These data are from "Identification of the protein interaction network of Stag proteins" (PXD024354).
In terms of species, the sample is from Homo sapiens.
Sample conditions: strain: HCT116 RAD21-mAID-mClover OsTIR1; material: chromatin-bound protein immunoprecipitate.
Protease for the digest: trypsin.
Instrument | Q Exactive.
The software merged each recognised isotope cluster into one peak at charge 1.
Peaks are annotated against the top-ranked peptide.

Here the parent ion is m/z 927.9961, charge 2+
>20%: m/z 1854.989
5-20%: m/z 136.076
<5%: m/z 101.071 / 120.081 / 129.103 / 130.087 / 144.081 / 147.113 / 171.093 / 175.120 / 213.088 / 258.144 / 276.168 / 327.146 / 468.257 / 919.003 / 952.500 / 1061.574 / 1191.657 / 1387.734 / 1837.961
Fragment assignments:
| m/z | ion |
|---|---|
| 175.120 | y1 +R |
| 276.168 | y2 +T |
| 1061.574 | y10 |
| 1387.734 | y14 |
| 468.257 | b4 |
| 1191.657 | b12 |
| 919.003 | precursor-H2O++ |
| 1854.989 | precursor |
| 101.071 | imm Q |
Proposed peptide: (-17.03)-QISRPSAAGINLMIGSTR (high)
PTMs: cyclisation to pyroglutamate on the N-terminus | Calculated mass: 1853.9782 Da | Precursor error: -0.3 ppm | Matched intensity: 83% | Cleavages seen: 5 of 17 | Protein match: ATP-dependent RNA helicase A (DHX9, Q08211) | Protein positions: 1137-1154 | Organism: Homo sapiens | Measured neutral mass: 1853.978 Da | Residues the ladder does not order: Q1-R4, P5-A8, G9-L12, M13-S16